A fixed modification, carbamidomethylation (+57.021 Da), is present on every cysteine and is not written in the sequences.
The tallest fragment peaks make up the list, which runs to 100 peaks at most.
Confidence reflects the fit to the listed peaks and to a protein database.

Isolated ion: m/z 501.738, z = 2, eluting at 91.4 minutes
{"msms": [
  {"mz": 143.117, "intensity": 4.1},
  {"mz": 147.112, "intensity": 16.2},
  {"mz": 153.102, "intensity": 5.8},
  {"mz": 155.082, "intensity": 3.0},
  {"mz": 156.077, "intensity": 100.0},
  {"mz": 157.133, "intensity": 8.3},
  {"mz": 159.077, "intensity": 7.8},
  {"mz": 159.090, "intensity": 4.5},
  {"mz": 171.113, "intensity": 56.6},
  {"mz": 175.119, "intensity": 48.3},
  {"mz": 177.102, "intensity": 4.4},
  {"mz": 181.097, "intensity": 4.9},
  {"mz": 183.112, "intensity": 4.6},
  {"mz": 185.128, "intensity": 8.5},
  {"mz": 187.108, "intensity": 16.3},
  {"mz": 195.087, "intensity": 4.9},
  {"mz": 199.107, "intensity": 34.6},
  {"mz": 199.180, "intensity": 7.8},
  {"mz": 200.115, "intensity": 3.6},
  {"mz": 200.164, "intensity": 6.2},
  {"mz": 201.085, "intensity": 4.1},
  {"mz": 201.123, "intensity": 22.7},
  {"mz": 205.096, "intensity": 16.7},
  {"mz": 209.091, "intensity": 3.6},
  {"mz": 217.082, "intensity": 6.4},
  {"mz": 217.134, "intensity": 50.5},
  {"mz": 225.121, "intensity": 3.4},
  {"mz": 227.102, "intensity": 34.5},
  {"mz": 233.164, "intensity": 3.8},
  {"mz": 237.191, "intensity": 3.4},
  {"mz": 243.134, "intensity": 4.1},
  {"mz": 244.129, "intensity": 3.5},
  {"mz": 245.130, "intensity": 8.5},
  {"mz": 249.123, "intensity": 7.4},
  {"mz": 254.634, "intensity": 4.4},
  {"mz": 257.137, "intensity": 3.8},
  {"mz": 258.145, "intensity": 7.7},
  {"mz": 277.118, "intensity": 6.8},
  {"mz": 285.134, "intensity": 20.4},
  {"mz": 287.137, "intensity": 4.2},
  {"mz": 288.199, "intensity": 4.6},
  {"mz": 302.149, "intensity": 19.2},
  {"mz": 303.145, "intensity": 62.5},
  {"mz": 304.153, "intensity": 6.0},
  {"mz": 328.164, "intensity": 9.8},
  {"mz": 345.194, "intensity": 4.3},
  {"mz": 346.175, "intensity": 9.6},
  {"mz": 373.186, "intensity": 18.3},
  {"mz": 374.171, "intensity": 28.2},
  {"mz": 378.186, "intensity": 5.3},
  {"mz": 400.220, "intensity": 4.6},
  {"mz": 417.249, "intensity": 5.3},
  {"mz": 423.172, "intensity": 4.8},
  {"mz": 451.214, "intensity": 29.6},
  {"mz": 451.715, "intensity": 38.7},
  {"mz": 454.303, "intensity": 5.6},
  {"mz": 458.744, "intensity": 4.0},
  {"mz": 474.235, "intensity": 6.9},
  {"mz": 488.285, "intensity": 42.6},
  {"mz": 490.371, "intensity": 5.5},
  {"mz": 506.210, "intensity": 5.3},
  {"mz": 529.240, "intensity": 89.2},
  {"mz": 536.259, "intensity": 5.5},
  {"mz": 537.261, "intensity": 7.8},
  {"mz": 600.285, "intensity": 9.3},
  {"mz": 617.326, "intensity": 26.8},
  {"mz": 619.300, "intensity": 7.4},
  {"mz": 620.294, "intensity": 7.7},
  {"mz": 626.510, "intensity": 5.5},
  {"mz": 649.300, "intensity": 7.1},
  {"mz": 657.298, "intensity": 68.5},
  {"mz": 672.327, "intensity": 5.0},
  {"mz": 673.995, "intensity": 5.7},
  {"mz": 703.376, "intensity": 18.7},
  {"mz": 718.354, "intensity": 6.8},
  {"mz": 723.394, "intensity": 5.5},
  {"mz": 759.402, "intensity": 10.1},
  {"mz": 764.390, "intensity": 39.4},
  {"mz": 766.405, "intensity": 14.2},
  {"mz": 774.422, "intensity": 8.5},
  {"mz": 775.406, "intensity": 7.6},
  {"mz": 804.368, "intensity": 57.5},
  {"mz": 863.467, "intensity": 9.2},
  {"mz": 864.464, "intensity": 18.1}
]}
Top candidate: TPFGAPEFH
ID confidence: 99%
Modified residues: none | Calculated monoisotopic mass: 1001.4607 Da | Explained intensity: 56% | Source protein: Iron-containing redox enzyme family protein (B9G79_06940, A0A1Z3N7A0) | Location: 58-66 | Precursor neutral mass: 1001.461 Da | Residues the ladder does not order: G4-A5, P6-E7
Fragment assignments: 156.077 y1, 529.240 y4, 657.298 y6, 303.145 y2, 804.368 y7, 171.113 a2, 217.134 internal PF-CO, 199.107 b2, 227.102 internal PE, 451.214 y8^2, 374.171 internal PEF, 285.134 y2-H2O, 302.149 internal PFG, 373.186 internal PFGA, 205.096 internal FG, 328.164 b3-H2O, 346.175 b3, 245.130 internal PF, 249.123 internal EF-CO, 474.235 b5, 277.118 internal EF, 181.097 b2-H2O, 177.102 internal FG-CO, 209.091 internal PE-H2O

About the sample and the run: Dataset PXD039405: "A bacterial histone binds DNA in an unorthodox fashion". Enzymatic digestion was performed using trypsin. Fragmentation technique: HCD.